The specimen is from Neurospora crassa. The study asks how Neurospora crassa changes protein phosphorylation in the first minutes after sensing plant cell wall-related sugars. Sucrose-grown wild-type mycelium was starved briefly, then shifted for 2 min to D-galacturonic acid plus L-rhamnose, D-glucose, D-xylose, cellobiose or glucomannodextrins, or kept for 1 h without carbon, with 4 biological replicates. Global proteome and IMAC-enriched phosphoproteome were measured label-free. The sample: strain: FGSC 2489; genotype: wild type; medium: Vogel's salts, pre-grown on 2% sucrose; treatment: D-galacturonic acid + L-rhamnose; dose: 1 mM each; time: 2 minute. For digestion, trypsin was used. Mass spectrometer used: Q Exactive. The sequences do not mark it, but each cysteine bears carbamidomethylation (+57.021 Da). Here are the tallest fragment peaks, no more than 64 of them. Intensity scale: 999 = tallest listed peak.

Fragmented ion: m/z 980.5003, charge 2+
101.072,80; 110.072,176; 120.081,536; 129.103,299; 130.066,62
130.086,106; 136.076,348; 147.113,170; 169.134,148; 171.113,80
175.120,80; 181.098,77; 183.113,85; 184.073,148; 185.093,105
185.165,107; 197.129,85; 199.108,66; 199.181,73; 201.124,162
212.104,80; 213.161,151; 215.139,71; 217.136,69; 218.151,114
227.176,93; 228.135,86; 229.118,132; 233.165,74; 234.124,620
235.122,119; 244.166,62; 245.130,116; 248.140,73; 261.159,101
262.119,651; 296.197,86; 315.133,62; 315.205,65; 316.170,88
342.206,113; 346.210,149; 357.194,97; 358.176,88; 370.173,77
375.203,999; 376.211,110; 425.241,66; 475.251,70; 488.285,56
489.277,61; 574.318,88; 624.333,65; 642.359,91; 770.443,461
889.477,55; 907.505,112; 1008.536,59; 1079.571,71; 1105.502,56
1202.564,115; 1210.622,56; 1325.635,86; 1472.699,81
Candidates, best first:
#1 NFLLFDMATHPVVEGAAK	near certain
Elemental formula: C90H138N22O25S
Precursor error: -3.2 ppm
Share of listed intensity explained: 68%
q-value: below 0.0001
Source protein: Vacuolar protein sorting-associated protein 74 (NCU06091, Q7S481)
Fragment assignments: 110.072 [immonium H], 120.081 [immonium F], 129.103 [y1-H2O], 130.086 [y1-NH3], 147.113 [y1], 169.134 [internal-PV-CO], 197.129 [internal-PV], 199.181 [internal-LL-CO], 201.124 [y2-NH3], 218.151 [y2], 227.176 [internal-LL], 229.118 [internal-VE], 233.165 [internal-FL-CO], 234.124 [a2], 261.159 [internal-FL], 262.119 [b2], 296.197 [internal-PVV], 346.210 [y4], 357.194 [b3-H2O], 358.176 [b3-NH3], 375.203 [b3], 425.241 [internal-PVVE], 475.251 [y5], 488.285 [b4], 574.318 [y6], 770.443 [y8], 889.477 [y9-H2O], 907.505 [y9], 1008.536 [y10], 1079.571 [y11], 1210.622 [y12], 1325.635 [y13], 1472.699 [y14]